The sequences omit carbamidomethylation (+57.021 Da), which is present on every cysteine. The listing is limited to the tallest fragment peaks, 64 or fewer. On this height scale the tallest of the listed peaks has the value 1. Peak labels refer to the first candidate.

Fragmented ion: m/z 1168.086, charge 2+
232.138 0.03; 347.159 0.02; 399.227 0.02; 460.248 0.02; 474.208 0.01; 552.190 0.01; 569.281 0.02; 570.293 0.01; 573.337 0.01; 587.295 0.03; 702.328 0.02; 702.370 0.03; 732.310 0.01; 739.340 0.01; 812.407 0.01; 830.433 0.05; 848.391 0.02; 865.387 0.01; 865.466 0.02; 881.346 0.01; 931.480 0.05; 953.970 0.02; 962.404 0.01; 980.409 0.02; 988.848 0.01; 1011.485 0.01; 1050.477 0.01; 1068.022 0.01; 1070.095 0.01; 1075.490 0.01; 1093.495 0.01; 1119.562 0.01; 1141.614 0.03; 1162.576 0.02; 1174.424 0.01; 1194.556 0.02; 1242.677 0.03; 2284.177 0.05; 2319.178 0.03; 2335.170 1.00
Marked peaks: y7 = 830.433, y8 = 931.480, b6 = 587.295, y6 = 702.370, y10 = 1141.614, y2 = 232.138, y11 = 1242.677, y3 = 347.159, y4 = 460.248, b7 = 702.328, b9 = 980.409, y17 2+ = 953.970, b6-H2O = 569.281, b11 = 1194.556, b10-H2O = 1075.490, y5 = 573.337, b10 = 1093.495, y18 2+ = 1011.485, y7-H2O = 812.407, b9-H2O = 962.404, b8 = 865.387, y19 2+ = 1068.022
Interpretation: VTIDGTDYDITPITQEIIDGR (99%)
Mods: none
Chemical formula: C101H163N25O38
Calculated mass: 2334.1591 Da
Intensity explained: 27%
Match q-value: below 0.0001
Precursor neutral mass: 2334.157 Da

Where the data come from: Proteins were cut into peptides with trypsin.